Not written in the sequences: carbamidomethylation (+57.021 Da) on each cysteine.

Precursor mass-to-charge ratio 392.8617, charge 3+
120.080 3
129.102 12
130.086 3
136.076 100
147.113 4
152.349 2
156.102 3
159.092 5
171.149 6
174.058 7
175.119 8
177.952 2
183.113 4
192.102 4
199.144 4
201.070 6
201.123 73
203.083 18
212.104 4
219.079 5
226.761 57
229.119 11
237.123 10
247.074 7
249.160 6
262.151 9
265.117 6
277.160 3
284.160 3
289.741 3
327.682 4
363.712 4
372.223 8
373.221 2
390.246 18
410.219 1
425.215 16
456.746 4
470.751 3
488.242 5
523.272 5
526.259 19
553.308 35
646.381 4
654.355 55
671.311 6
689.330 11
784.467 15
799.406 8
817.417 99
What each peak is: none
ID: no reliable match

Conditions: Enzyme used for proteolysis: trypsin. The instrument used was Orbitrap Exploris 480.